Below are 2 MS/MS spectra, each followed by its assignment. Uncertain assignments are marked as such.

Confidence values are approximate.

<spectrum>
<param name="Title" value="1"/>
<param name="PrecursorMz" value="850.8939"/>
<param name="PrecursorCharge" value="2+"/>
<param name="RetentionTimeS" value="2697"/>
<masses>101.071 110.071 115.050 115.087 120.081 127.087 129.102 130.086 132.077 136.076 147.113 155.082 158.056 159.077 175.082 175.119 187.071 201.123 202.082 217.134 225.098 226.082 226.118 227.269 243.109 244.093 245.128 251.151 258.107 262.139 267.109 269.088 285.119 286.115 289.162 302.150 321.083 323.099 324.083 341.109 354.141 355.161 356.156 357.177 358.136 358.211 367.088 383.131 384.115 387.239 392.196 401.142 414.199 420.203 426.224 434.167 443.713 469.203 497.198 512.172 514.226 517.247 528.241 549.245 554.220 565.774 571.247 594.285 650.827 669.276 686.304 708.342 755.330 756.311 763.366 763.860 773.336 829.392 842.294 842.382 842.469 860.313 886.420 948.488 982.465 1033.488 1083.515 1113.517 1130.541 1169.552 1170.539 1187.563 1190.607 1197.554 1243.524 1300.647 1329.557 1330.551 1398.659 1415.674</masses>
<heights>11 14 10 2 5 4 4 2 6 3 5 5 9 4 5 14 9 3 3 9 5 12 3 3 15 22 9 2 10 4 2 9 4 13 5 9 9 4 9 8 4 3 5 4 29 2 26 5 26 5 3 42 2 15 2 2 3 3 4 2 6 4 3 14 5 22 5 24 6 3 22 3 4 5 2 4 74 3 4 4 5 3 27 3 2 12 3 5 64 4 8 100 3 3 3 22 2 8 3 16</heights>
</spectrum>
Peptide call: (+43.01)-NQDLGPFISHEMNR [fair]
Labelled peaks:
m/z 175.119: y1 +R
m/z 289.162: y2 +N
m/z 420.203: y3 +M
m/z 549.245: y4 +E
m/z 686.304: y5 +H
m/z 773.336: y6 +S
m/z 886.420: y7 +I
m/z 443.713: y7^2
m/z 1033.488: y8 +F
m/z 517.247: y8^2
m/z 1130.541: y9 +P
m/z 565.774: y9^2
m/z 1187.563: y10 +G
m/z 594.285: y10^2
m/z 1300.647: y11 +L
m/z 650.827: y11^2
m/z 1415.674: y12 +D
m/z 708.342: y12^2
m/z 158.056: b1 +(+43.01)-N
m/z 286.115: b2 +Q
m/z 401.142: b3 +D
m/z 514.226: b4 +L
m/z 571.247: b5 +G
m/z 669.276: y5-17
m/z 755.330: y6-18
m/z 756.311: y6-17
m/z 1113.517: y9-17
m/z 1169.552: y10-18
m/z 1170.539: y10-17
m/z 1398.659: y12-17
m/z 763.366: y13-18^2
m/z 763.860: y13-17^2
m/z 269.088: b2-17
m/z 383.131: b3-18
m/z 384.115: b3-17
m/z 497.198: b4-17
m/z 554.220: b5-17
m/z 842.382: precursor-17^2
m/z 127.087: int. GP-28
m/z 155.082: int. GP
m/z 201.123: int. IS
m/z 217.134: int. PF-28
m/z 225.098: int. SH
m/z 244.093: int. QD
m/z 245.128: int. PF
m/z 267.109: int. HE
m/z 302.150: int. GPF
m/z 354.141: int. SHE
m/z 357.177: int. QDL
m/z 358.211: int. PFI
m/z 414.199: int. QDLG
m/z 101.071: Imm-Q
m/z 110.071: Imm-H
m/z 120.081: Imm-F

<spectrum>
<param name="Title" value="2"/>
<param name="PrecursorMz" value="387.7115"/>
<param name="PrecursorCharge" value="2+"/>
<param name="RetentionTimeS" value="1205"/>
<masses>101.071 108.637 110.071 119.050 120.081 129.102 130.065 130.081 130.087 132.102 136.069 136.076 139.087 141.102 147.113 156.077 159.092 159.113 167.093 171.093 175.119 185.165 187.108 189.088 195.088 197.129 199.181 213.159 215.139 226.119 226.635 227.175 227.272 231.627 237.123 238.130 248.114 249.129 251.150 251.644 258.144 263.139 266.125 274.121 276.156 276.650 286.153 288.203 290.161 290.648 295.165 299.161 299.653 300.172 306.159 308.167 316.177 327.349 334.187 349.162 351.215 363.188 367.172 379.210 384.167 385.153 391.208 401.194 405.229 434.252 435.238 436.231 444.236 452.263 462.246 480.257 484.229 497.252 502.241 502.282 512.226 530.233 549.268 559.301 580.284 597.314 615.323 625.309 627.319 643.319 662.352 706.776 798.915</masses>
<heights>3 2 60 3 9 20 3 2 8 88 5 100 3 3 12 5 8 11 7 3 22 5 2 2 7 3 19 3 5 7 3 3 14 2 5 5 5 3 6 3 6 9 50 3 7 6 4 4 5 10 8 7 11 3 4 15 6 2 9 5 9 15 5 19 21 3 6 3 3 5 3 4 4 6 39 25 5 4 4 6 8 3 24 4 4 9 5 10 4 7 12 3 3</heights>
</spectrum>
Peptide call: AGHLTYL [fair]
Labelled peaks:
m/z 132.102: y1 +L
m/z 295.165: y2 +Y
m/z 266.125: b3 +AGH
m/z 379.210: b4 +L
m/z 480.257: b5 +T
m/z 643.319: b6 +Y
m/z 248.114: b3-18
m/z 462.246: b5-18
m/z 231.627: b5-18^2
m/z 625.309: b6-18
m/z 101.071: a2
m/z 238.130: a3
m/z 351.215: a4
m/z 452.263: a5
m/z 615.323: a6
m/z 167.093: int. GH-28
m/z 195.088: int. GH
m/z 197.129: int. LT-18
m/z 215.139: int. LT
m/z 251.150: int. HL
m/z 110.071: Imm-H
m/z 136.076: Imm-Y

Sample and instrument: Cleavage enzyme: trypsin. Fragmentation used: HCD.